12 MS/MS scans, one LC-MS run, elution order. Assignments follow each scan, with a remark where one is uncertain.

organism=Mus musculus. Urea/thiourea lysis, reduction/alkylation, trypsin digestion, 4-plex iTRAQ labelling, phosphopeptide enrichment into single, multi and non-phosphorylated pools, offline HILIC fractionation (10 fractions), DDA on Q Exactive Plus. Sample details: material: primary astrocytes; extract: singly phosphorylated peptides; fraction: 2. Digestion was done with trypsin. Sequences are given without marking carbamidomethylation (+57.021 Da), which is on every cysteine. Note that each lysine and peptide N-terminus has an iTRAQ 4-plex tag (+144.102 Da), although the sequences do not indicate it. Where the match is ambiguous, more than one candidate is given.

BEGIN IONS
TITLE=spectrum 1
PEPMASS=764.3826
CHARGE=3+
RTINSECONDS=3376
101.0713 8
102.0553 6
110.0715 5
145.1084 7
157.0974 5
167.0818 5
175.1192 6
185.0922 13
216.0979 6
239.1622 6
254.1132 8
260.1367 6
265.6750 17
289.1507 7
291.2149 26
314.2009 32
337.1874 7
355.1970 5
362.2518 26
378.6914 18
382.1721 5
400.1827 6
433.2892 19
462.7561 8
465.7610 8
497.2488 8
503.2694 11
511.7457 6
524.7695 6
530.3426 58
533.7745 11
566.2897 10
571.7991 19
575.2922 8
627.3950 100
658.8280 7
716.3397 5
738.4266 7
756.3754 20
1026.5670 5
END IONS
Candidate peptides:
1) N[Deamidated]S[Phospho]RPSSPVNTPSSQPPAAK, 90%
Calculated monoisotopic mass: 2290.1198 Da
Protein match: Protein enabled homolog (Enah, Q03173)
Peak identities: {"y(5)": 627.3950, "y(4)": 530.3426, "y(5)^2+": 314.2009, "y(1)": 291.2149, "y(2)": 362.2518, "b(6)-H3PO4": 756.3754, "y(3)": 433.2892, "b(6)-H3PO4^2+": 378.6914, "y(4)^2+": 265.6750, "internal-PS": 185.0922, "b(9)-H3PO4^2+": 533.7745, "Q immonium": 101.0713, "y(6)-NH3": 738.4266, "intact tag": 145.1084, "internal-PPAA": 337.1874, "b(1)": 260.1367, "internal-NTPS": 400.1827, "internal-NT": 216.0979, "internal-PS-CO": 157.0974, "internal-PS-H2O": 167.0818, "y(9)": 1026.5670}

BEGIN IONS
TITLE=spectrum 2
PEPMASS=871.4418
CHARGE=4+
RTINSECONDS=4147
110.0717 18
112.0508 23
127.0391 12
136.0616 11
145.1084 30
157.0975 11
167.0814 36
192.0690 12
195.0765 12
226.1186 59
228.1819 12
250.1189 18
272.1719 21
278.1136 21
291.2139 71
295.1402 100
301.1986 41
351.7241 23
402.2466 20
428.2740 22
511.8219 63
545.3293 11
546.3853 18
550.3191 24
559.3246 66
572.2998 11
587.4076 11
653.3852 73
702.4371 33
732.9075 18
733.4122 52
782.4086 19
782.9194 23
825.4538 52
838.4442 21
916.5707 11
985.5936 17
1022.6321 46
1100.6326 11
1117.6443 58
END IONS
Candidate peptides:
1) AVKDTLSNPQS[Phospho]PQPSPYNS[Phospho]PKPQHK as its M+1 isotope, 75%
2) AVKDTLSNPQSPQPS[Phospho]PYNS[Phospho]PKPQHK as its M+1 isotope, 15%
3) none of these, 10%
The fragments leave the site open.
Protein match: E3 ubiquitin-protein ligase NEDD4-like (Nedd4l, Q8CFI0)
Peak identities (top candidate): {"y(4)": 653.3852, "y(1)": 291.2139, "b(8)^2+": 559.3246, "y(6)^2+": 511.8219, "internal-PQ": 226.1186, "b(8)": 1117.6443, "y(12)-H3PO4^2+": 825.4538, "y(10)-H3PO4^2+": 733.4122, "y(6)": 1022.6321, "b(4)": 702.4371, "intact tag": 145.1084, "b(8)-H2O^2+": 550.3191, "b(4)^2+": 351.7241, "y(2)": 428.2740, "internal-YN": 278.1136, "b(5)^2+": 402.2466, "y(10)^2+": 782.4086, "H immonium": 110.0717, "internal-YN-CO": 250.1189, "b(7)-H2O": 985.5936, "b(6)": 916.5707, "b(3)": 587.4076}

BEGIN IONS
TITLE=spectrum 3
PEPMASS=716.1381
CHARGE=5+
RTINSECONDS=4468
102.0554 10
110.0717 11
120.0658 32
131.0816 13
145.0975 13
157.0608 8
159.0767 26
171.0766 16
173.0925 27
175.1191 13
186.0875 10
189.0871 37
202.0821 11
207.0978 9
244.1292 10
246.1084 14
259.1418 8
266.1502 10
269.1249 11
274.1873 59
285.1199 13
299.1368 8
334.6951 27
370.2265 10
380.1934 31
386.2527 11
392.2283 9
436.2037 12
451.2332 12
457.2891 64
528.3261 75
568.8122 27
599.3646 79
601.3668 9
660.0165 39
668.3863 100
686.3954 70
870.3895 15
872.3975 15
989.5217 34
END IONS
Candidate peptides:
1) IQAAASPPANATAASDTNAGDRGQTNNAASASASNST as its M+1 isotope, 20%
2) IQAAASPPANATAASDTNAGDRGQTNNAASASASN[Deamidated]ST, 10%
3) IQAAASPPANATAASDTNAGDRGQTN[Deamidated]NAASASASNST, 10%
4) IQAAASPPANATAASDTNAGDRGQTNN[Deamidated]AASASASNST, 10%
5) none of these, 50%
Deamidation and a 13C precursor both add about 1 Da.
Peak identities (top candidate): {"b(6)-H2O": 668.3863, "b(5)": 599.3646, "b(4)": 528.3261, "b(6)": 686.3954, "b(3)": 457.2891, "y(2)-H2O": 189.0871, "y(1)": 120.0658, "internal-PPAN": 380.1934, "internal-AT": 173.0925, "internal-AS": 159.0767, "internal-SAS": 246.1084, "internal-AS-CO": 131.0816, "internal-AT-CO": 145.0975, "internal-PPANA": 451.2332, "internal-SN": 202.0821, "b(2)": 386.2527, "internal-AN": 186.0875, "internal-PPA": 266.1502, "y(1)-H2O": 102.0554, "internal-ATA": 244.1292, "y(2)": 207.0978}

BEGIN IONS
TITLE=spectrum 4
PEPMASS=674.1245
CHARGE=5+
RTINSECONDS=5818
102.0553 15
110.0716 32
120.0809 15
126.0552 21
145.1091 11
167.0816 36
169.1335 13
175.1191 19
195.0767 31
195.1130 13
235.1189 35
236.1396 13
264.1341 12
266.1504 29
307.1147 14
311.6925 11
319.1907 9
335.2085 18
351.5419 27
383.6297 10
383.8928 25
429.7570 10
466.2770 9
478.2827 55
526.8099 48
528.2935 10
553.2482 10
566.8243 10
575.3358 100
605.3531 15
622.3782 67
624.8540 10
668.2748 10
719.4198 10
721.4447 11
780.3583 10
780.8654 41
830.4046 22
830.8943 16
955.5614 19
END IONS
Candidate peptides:
1) S[Phospho]HSDN[Deamidated]GT[Phospho]DAFKEVPSPVPPPHVPPRPR, 80%
2) none of these, 20%
Peak identities: {"y(10)^2+": 575.3358, "y(5)": 622.3782, "y(8)^2+": 478.2827, "y(9)^2+": 526.8099, "internal-PH": 235.1189, "H immonium": 110.0716, "y(9)^3+": 351.5419, "y(10)^3+": 383.8928, "y(8)": 955.5614, "y(1)": 175.1191, "F immonium": 120.0809, "E immonium": 102.0553, "y(5)-NH3": 605.3531, "internal-PP": 195.1130, "y(6)": 721.4447, "y(5)^2+": 311.6925, "intact tag": 145.1091, "b(5)^2+": 383.6297, "internal-PPPHV": 528.2935, "y(7)^2+": 429.7570, "b(4)-H3PO4": 553.2482, "y(10)-NH3^2+": 566.8243, "b(5)-H3PO4": 668.2748, "y(8)^3+": 319.1907}

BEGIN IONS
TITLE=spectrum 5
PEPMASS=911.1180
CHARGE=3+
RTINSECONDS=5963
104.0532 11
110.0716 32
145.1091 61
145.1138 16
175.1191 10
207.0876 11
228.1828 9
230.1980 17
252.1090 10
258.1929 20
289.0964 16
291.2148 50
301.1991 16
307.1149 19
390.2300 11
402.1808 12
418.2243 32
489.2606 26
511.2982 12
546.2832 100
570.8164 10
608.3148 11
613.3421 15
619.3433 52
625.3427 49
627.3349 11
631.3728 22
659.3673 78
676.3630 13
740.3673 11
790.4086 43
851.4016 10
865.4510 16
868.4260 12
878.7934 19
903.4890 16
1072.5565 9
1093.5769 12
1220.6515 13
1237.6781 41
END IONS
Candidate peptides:
1) LCAGIMIT[Phospho]ASHNPKQDNGYK as its M+1 isotope, 50%
2) LCAGIMITAS[Phospho]HNPKQDNGYK as its M+1 isotope, 45%
The fragments leave the site open.
Protein match: Phosphopentomutase (Pgm2, Q7TSV4)
Peak identities (top candidate): {"b(4)": 546.2832, "b(5)": 659.3673, "intact tag": 145.1091, "y(8)^2+": 619.3433, "y(1)": 291.2148, "y(4)": 625.3427, "b(6)": 790.4086, "y(8)": 1237.6781, "H immonium": 110.0716, "b(2)": 418.2243, "b(3)": 489.2606, "a(5)": 631.3728, "b(1)": 258.1929, "a(1)": 230.1980, "internal-CAG": 289.0964, "b(7)": 903.4890, "y(13)-H3PO4^2+": 865.4510, "internal-PKQD": 613.3421, "y(8)-NH3": 1220.6515, "y(9)^2+": 676.3630, "internal-CAGI": 402.1808, "y(6)": 868.4260, "y(3)": 511.2982, "M immonium": 104.0532, "y(5)": 740.3673, "a(2)": 390.2300, "y(4)-NH3": 608.3148, "y(6)-NH3": 851.4016, "y(7)^2+": 570.8164, "internal-HN": 252.1090, "y(17)-H3PO4^2+": 1072.5565}

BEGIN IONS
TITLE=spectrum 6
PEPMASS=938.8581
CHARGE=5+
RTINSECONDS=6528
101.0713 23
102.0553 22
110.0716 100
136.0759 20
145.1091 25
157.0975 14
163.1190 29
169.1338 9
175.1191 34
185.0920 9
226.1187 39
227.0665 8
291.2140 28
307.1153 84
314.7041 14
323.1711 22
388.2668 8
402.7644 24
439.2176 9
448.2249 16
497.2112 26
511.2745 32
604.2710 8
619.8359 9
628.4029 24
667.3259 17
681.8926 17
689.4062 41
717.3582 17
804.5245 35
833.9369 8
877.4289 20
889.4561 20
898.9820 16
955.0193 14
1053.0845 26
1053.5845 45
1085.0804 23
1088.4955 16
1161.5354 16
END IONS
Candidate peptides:
1) TQHS[Phospho]SLDQSSPPQSGVSASYNHPVLGM[Oxidation]YDAKDDFPLRK as its M+2 isotope, 25%
2) TQHSS[Phospho]LDQSSPPQSGVSASYNHPVLGM[Oxidation]YDAKDDFPLRK as its M+2 isotope, 25%
3) none of these, 50%
The fragments leave the site open.
Peak identities (top candidate): {"H immonium": 110.0716, "y(16)-CH4SO^2+ isotope": 1053.5845, "y(9)^2+": 689.4062, "y(5)": 804.5245, "b(3)": 511.2745, "y(1)": 291.2140, "b(7)^2+": 497.2112, "y(16)-CH4SO^2+": 1053.0845, "intact tag": 145.1091, "y(5)^2+": 402.7644, "y(16)^2+": 1085.0804, "Q immonium": 101.0713, "internal-PPQ": 323.1711, "Y immonium": 136.0759, "b(5)-H3PO4": 667.3259, "b(7)-H3PO4^2+": 448.2249}

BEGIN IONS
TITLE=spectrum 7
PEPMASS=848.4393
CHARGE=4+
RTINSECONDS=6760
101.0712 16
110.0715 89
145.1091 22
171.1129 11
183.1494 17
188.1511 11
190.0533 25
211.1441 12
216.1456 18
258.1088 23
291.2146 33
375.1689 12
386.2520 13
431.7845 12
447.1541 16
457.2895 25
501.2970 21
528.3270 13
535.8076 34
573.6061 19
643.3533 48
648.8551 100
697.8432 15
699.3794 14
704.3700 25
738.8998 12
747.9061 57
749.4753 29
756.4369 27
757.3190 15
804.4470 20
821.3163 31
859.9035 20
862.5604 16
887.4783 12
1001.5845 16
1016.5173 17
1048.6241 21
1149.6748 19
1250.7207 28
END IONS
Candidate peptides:
1) ALGAADLMEHHSGSQS[Phospho]PLLTTGELGKEK as its M+1 isotope, 65%
2) ALGAADLMEHHS[Phospho]GSQSPLLTTGELGKEK as its M+1 isotope, 20%
3) ALGAADLMEHHSGS[Phospho]QSPLLTTGELGKEK as its M+1 isotope, 15%
The fragments leave the site open.
Protein match: Mediator of RNA polymerase II transcription subunit 1 (Med1, Q925J9)
Peak identities (top candidate): {"H immonium": 110.0715, "b(6)": 643.3533, "y(1)": 291.2146, "y(4)": 749.4753, "y(9)": 1250.7207, "b(7)": 756.4369, "b(4)": 457.2895, "internal-AAD": 258.1088, "intact tag": 145.1091, "y(7)": 1048.6241, "b(16)-H3PO4^2+": 859.9035, "y(8)": 1149.6748, "b(1)": 216.1456, "b(9)": 1016.5173, "internal-PL-CO": 183.1494, "y(5)": 862.5604, "Q immonium": 101.0712, "b(5)": 528.3270, "b(3)": 386.2520, "internal-PL": 211.1441, "y(5)^2+": 431.7845, "b(8)": 887.4783, "a(1)": 188.1511, "internal-LG": 171.1129}

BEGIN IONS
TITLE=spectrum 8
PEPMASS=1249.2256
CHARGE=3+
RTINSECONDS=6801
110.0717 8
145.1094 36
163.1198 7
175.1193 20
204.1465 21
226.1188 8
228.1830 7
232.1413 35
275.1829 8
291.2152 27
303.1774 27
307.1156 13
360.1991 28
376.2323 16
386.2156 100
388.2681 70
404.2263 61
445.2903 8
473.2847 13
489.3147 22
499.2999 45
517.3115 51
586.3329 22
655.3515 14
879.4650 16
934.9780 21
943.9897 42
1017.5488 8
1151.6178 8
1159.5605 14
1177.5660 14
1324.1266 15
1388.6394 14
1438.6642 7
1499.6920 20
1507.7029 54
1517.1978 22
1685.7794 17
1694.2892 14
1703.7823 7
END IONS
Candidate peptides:
1) SATLS[Phospho]STESTAS[Phospho]GMQDEVRAVGEEQRSEEPK as its M+1 isotope, 15%
2) SATLSS[Phospho]TESTAS[Phospho]GMQDEVRAVGEEQRSEEPK as its M+1 isotope, 10%
3) SATLS[Phospho]STES[Phospho]TASGMQDEVRAVGEEQRSEEPK as its M+1 isotope, 5%
4) SATLS[Phospho]S[Phospho]TESTASGMQDEVRAVGEEQRSEEPK as its M+1 isotope, 5%
5) none of these, 65%
The fragments leave the site open.
Peak identities (top candidate): {"b(3)-H2O": 386.2156, "y(2)": 388.2681, "b(3)": 404.2263, "b(4)": 517.3115, "b(4)-H2O": 499.2999, "y(15)^2+": 943.9897, "intact tag": 145.1094, "b(1)": 232.1413, "y(1)": 291.2152, "b(2)": 303.1774, "b(5)-H3PO4": 586.3329, "a(4)": 489.3147, "y(15)-H2O^2+": 934.9780, "a(1)": 204.1465, "y(14)^2+": 879.4650, "a(3)": 376.2323, "y(19)^2+": 1159.5605, "y(7)": 1017.5488, "a(2)": 275.1829, "y(25)-H3PO4^2+": 1438.6642}

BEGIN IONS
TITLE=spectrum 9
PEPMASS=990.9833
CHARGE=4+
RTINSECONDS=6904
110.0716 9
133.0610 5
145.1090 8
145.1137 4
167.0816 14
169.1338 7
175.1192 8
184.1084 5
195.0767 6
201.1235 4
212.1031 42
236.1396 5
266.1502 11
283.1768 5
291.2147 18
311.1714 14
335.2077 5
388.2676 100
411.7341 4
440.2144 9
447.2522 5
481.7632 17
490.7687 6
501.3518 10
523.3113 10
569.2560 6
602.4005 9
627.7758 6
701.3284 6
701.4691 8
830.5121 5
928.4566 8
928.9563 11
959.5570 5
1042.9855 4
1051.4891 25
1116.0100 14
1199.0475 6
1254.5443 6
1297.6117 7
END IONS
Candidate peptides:
1) GHREEEQEDLTKDMDEPS[Phospho]PVPNVEEVTLPK as its M+1 isotope, 85%
2) GHREEEQEDLTKDMDEPS[Phospho]PVPN[Deamidated]VEEVTLPK, 5%
Deamidation and a 13C precursor both add about 1 Da.
Calculated monoisotopic mass: 3958.8873 Da
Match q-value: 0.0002
Protein match: SWI/SNF complex subunit SMARCC2 (Smarcc2, Q6PDG5)
Peak identities (top candidate): {"y(2)": 388.2676, "internal-PN": 212.1031, "b(15)^2+": 1051.4891, "y(1)": 291.2147, "internal-VPN": 311.1714, "b(16)^2+": 1116.0100, "b(13)^2+ isotope": 928.9563, "y(3)": 501.3518, "H immonium": 110.0716, "y(4)": 602.4005, "internal-PNVE": 440.2144, "b(13)^2+": 928.4566, "intact tag": 145.1090, "y(5)": 701.4691, "internal-PNVEE": 569.2560, "b(9)": 1254.5443, "b(18)-H3PO4^2+": 1199.0475, "b(15)^3+": 701.3284, "b(9)^2+": 627.7758, "y(6)": 830.5121, "internal-PN-CO": 184.1084, "y(7)": 959.5570, "b(15)-NH3^2+": 1042.9855, "internal-VT": 201.1235}

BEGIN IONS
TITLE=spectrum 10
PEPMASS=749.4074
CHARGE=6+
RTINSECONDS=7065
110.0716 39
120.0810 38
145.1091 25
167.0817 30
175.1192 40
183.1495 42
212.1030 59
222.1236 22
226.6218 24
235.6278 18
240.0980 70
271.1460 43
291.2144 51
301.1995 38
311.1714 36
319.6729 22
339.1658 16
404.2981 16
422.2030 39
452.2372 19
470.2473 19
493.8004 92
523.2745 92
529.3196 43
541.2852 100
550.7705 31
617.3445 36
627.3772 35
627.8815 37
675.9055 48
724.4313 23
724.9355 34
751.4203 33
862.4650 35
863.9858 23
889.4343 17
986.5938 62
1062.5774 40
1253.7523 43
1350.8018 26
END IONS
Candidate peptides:
1) THSAPLPNISKADDDIIQKPAETS[Phospho]PPPVAPKPMTLR as its M+2 isotope, 40%
2) THSAPLPNIS[Phospho]KADDDIIQKPAETSPPPVAPKPMTLR as its M+2 isotope, 35%
3) THSAPLPNISKADDDIIQKPAET[Phospho]SPPPVAPKPMTLR as its M+2 isotope, 10%
4) none of these, 15%
The fragments leave the site open.
Protein match: Cordon-bleu protein-like 1 (Cobll1, Q3UMF0)
Peak identities (top candidate): {"b(4)": 541.2852, "y(7)^2+": 493.8004, "b(4)-H2O": 523.2745, "y(7)": 986.5938, "internal-PN": 212.1030, "y(11)^2+": 675.9055, "y(10)": 1253.7523, "b(4)^2+": 271.1460, "y(8)^2+": 529.3196, "y(1)": 175.1192, "H immonium": 110.0716, "y(10)^2+ isotope": 627.8815, "y(5)": 617.3445, "y(10)^2+": 627.3772, "y(12)^2+ isotope": 724.9355, "b(6)": 751.4203, "y(11)": 1350.8018, "intact tag": 145.1091, "b(3)-H2O^2+": 226.6218, "y(12)^2+": 724.4313, "b(5)^2+": 319.6729, "b(3)": 470.2473, "b(3)-H2O": 452.2372, "b(3)^2+": 235.6278}

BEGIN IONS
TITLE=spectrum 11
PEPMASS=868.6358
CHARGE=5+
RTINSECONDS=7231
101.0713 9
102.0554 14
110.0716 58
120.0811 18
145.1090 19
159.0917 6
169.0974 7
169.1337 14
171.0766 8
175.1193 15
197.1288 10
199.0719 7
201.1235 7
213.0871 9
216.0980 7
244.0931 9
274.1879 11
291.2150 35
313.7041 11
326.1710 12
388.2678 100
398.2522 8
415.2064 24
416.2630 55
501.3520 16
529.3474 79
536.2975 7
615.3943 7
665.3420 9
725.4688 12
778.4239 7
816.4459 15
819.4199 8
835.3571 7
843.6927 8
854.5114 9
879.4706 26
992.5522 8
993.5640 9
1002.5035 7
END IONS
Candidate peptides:
1) ASLLPVETSQDLEDKM[Oxidation]EGSFGS[Phospho]PSKQESSENLPK as its M+2 isotope, 65%
2) ASLLPVET[Phospho]SQDLEDKM[Oxidation]EGSFGSPSKQESSENLPK as its M+2 isotope, 5%
3) ASLLPVETS[Phospho]QDLEDKM[Oxidation]EGSFGSPSKQESSENLPK as its M+2 isotope, 5%
4) none of these, 25%
The fragments leave the site open.
Peak identities (top candidate): {"y(2)": 388.2678, "b(4)": 529.3474, "b(3)": 416.2630, "y(1)": 291.2150, "y(14)-H3PO4^2+": 879.4706, "intact tag": 145.1090, "F immonium": 120.0811, "y(3)": 501.3520, "y(12)^2+": 816.4459, "E immonium": 102.0554, "internal-PV-CO": 169.1337, "b(6)": 725.4688, "internal-PVE": 326.1710, "y(1)-NH3": 274.1879, "internal-PV": 197.1288, "b(7)": 854.5114, "Q immonium": 101.0713, "internal-QD": 244.0931, "b(3)-H2O": 398.2522, "internal-SQ": 216.0980, "internal-SL": 201.1235, "y(4)": 615.3943}

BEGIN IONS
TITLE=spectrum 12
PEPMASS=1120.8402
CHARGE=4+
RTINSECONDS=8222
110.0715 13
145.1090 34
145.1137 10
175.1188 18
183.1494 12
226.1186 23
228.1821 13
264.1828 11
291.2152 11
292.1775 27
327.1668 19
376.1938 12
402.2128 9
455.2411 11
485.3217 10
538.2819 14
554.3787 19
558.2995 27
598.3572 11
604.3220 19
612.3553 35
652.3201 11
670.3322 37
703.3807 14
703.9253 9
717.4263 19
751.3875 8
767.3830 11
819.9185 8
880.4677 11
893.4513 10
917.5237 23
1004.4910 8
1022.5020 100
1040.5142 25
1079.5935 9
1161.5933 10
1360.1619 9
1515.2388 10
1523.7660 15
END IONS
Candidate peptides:
1) FYTNPIAKPIPQTPESVGNKNNSSSNVEDTIVALNMR as its M+2 isotope, 60%
2) FYTNPIAKPIPQTPESVGN[Deamidated]KNNSSSNVEDTIVALNMR as its M+1 isotope, 5%
3) FYTNPIAKPIPQTPESVGNKN[Deamidated]NSSSNVEDTIVALNMR as its M+1 isotope, 5%
4) FYTNPIAKPIPQTPESVGNKNN[Deamidated]SSSNVEDTIVALNMR as its M+1 isotope, 5%
5) none of these, 25%
Deamidation and a 13C precursor both add about 1 Da.
Peak identities (top candidate): {"b(4)": 670.3322, "b(8)^2+": 612.3553, "intact tag": 145.1090, "b(1)": 292.1775, "y(8)": 917.5237, "internal-PIAK": 554.3787, "b(10)^2+": 717.4263, "y(5)": 604.3220, "internal-PQT": 327.1668, "y(1)": 175.1188, "b(3)-H2O": 538.2819, "b(2)": 455.2411, "b(4)-H2O": 652.3201, "b(5)": 767.3830, "a(1)": 264.1828, "b(6)": 880.4677, "y(10)": 1161.5933}